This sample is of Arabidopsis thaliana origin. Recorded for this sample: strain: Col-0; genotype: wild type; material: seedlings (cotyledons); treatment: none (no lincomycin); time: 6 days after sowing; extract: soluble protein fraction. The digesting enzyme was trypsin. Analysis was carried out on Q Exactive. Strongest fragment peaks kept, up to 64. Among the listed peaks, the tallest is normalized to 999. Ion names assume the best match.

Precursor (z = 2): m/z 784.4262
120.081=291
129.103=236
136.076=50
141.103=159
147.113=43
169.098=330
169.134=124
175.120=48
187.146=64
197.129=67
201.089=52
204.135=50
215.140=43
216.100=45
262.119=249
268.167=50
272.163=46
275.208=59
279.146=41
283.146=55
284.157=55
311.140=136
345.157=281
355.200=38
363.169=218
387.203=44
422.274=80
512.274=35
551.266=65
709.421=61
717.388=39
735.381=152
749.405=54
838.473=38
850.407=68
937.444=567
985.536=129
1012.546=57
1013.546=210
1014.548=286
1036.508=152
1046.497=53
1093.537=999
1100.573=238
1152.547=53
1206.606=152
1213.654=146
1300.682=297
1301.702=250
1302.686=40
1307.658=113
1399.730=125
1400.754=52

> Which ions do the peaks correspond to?
147.113 y1, 275.208 y2, 422.274 y3, 709.421 y6, 838.473 y7, 985.536 y8, 1100.573 y9, 1213.654 y10, 1300.682 y11, 1399.730 y12, 169.098 b2, 268.167 b3, 355.200 b4, 129.103 y1-H2O, 141.103 a2, 512.274 internal-PVSLD, 120.081 imm F

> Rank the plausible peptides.
APVSLDFETSVFKK [0.99]

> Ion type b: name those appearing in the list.
b2, b3 and b4.

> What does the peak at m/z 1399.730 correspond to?
The ion y12 gives the peak at m/z 1399.730; it corresponds to the last 12 residues (VSLDFETSVFKK), charge 1+.

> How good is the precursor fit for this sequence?
Referenced to the computed m/z of 784.4220, the error is +5.4 ppm.

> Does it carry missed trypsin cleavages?
1; cleavage was missed after K13.